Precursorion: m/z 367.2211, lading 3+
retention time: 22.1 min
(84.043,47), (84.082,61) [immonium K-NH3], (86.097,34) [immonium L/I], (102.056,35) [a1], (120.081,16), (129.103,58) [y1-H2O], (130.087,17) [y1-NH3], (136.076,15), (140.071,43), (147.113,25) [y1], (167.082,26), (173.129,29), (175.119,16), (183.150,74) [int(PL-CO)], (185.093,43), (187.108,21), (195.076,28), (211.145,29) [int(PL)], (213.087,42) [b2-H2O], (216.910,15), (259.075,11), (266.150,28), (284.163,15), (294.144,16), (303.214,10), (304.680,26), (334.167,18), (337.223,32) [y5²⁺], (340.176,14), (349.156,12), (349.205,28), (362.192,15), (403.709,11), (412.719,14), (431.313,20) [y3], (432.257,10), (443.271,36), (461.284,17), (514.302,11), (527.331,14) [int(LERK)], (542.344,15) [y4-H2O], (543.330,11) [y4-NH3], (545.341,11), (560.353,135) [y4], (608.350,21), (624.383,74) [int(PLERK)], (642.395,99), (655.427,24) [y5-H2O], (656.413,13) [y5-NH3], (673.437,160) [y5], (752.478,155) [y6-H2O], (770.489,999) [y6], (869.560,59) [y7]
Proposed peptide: ETVPLERKK
Conf.: 98%
Modifications: none; Formula: C48H86N14O15; Calculated monoisotopic mass: 1098.6397 Da; Precursor error: +1.6 ppm; Bond coverage: 6 of 8; From protein: Heterogeneous nuclear ribonucleoproteins A2/B1 (HNRNPA2B1, P22626); Position in protein: 6-14; Neutral mass: 1098.641 Da; Residues whose order the peaks leave open: E1-T2, R7-K8

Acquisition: The origin of the sample is Homo sapiens. Sample conditions: extract: MHC class I immunoprecipitated peptides. Take into account that no protease digestion was applied to these peptides. Analysis was carried out on orbitrap.